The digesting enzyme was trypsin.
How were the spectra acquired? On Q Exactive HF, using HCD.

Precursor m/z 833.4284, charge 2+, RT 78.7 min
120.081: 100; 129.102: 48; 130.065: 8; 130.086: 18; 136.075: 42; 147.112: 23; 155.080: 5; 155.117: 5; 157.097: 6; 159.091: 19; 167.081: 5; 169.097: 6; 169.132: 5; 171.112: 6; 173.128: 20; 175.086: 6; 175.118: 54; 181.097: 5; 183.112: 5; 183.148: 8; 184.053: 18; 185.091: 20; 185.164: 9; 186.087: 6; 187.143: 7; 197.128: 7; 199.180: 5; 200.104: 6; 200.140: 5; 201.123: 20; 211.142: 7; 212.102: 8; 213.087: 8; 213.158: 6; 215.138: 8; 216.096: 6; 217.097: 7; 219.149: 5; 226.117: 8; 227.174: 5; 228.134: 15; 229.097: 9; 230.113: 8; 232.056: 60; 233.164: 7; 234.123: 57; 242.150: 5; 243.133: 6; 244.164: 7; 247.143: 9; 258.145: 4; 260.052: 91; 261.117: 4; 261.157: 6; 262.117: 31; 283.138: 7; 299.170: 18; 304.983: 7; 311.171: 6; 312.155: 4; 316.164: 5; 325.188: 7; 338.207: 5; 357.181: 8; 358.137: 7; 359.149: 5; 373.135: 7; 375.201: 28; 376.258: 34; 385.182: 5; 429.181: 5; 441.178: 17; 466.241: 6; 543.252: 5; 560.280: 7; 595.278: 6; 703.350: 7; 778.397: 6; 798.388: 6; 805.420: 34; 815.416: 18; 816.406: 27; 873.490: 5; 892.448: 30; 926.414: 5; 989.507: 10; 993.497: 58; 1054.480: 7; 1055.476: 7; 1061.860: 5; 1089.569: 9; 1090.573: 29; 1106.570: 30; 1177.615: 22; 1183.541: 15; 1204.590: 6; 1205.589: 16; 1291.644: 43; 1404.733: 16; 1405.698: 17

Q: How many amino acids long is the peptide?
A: 14 residues.

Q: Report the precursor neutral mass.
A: 1664.842 Da, calculated as (m/z − 1.00728) × 2.

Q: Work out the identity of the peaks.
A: y1 at 175.118, y3 at 466.241, y4 at 595.278, y6 at 805.420, y7 at 892.448, y8 at 993.497, y9 at 1106.570, y10 at 1177.615, y11 at 1291.644, y12 at 1404.733, b2 at 262.117, b3 at 375.201, b5 at 560.280, b5-NH3 at 543.252, a2 at 234.123, internal LNA at 299.170, F immonium at 120.081, Y immonium at 136.075

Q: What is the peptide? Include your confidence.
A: NFLNALTSPIEYQR
Certainty: 0.99
Also possible: none